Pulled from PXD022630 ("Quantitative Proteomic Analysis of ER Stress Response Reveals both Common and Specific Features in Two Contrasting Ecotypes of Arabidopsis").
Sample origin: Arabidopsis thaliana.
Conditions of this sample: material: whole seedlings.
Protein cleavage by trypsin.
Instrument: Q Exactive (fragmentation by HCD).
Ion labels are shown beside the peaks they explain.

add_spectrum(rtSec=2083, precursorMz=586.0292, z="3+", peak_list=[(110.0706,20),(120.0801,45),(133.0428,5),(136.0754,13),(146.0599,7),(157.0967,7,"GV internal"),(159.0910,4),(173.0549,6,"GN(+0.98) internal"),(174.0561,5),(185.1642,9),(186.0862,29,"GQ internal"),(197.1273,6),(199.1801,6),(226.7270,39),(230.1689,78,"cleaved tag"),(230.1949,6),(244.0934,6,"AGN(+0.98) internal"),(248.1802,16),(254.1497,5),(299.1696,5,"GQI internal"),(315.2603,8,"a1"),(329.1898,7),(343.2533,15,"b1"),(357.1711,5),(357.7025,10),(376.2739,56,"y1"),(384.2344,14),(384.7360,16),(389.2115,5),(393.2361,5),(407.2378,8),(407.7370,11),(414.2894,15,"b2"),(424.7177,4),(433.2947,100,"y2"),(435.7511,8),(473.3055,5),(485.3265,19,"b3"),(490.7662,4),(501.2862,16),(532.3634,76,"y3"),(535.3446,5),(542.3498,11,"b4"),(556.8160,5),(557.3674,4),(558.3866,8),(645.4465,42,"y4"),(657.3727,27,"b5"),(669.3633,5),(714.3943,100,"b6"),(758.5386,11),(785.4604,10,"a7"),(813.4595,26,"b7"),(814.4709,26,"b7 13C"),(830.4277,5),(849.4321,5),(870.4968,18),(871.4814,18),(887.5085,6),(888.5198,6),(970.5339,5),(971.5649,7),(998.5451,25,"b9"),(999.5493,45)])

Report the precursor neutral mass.
The expression (m/z − 1.00728) × 3 evaluates to 1755.066 Da.

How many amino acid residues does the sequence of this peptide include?
It has 14 residues.

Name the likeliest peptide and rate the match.
(+229.16)-IAAGN(+0.98)GVGQILVGK(+229.16)
Match confidence: 99%

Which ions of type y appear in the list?
y1, y2, y3 and y4.